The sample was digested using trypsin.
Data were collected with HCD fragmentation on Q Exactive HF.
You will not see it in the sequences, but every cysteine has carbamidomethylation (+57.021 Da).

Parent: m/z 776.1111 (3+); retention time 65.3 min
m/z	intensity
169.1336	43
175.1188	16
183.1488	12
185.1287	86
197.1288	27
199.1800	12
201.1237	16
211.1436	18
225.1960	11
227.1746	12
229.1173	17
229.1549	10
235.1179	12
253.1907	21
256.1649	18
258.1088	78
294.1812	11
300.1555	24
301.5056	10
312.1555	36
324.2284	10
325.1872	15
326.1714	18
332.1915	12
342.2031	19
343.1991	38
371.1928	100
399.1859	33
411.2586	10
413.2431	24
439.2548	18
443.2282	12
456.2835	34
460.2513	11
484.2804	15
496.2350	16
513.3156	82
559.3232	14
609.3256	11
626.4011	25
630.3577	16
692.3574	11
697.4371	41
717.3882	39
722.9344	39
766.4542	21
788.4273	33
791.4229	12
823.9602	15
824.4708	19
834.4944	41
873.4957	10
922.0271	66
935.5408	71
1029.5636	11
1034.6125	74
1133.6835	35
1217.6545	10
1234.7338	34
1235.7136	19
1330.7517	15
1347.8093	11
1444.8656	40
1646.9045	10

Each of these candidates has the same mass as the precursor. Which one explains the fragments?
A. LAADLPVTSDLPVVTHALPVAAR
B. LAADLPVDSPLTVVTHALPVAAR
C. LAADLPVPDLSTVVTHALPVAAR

Answer: B

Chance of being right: 99%
Peak identities: y1 (175.12), y5 (513.32), y6 (626.40), y7 (697.44), y8 (834.49), y9 (935.54), y10 (1034.61), y11 (1133.68), y12 (1234.73), y13 (1347.81), y14 (1444.87), y14 2+ (722.93), y15 2+ (766.45), y16 (1646.90), y16 2+ (823.96), y17 2+ (873.50), y18 2+ (922.03), b2 (185.13), b3 (256.16), b4 (371.19), b5 (484.28), a4 (343.20), a5 (456.28), internal PV-CO (169.13), internal LP-CO (183.15), internal PV (197.13), internal TV (201.12), internal LP (211.14), internal DL (229.12), internal AAD (258.11), internal ADL (300.16), internal PVD (312.16), internal DLP (326.17), internal PVDS (399.19), internal PLTV (411.26), internal PVDSPL (609.33)